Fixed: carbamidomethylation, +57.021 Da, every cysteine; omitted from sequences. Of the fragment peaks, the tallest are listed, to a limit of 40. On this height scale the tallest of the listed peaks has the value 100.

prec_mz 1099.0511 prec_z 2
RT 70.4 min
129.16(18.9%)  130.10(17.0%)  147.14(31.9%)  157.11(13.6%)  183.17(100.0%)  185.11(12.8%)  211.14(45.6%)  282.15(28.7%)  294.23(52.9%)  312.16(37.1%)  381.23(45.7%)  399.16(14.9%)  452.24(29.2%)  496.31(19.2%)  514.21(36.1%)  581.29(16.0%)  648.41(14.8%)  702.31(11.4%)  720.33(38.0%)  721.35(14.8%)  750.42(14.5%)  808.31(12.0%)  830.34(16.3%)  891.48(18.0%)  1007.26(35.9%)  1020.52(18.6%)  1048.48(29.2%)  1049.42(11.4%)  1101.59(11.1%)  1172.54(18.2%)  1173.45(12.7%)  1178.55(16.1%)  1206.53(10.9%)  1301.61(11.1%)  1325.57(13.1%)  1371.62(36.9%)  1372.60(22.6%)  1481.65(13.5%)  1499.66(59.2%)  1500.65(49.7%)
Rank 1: LAPITSDPTEATAVGAVEASFK and a sodium ion in place of a proton (+21.982 Da), position not fixed by the fragments, good, 90%
Measured neutral mass: 2196.088 Da
Annotated peaks: 129.16 y1-H2O, 147.14 y1, 157.11 a2, 185.11 b2, 282.15 b3, 294.23 y2, 381.23 y3, 452.24 y4, 496.31 b5, 702.31 y6, 750.42 y15(2+), 830.34 y8, 1007.26 y20(2+), 1101.59 y11, 1172.54 y12, 1173.45 y12 isotope, 1301.61 y13, 1481.65 y15-H2O, 1499.66 y15, 1500.65 y15 isotope

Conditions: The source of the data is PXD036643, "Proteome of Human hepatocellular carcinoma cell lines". The sample was obtained from Homo sapiens. Proteomic profiling of nine commonly used hepatocellular carcinoma cell lines, with each cell line's digest fractionated by high-pH reversed-phase chromatography into six fractions and analysed by data-dependent LC-MS/MS. The aim is a proteome overview of the cell lines and a spectral library for DIA quantification. The runs here are the six fractions of one replicate of the HCCLM3 cell line. Digestion was done with trypsin. For these measurements the instrument was Q Exactive HF and fragmentation was done by HCD. Fragment tolerance: 0.5 m/z.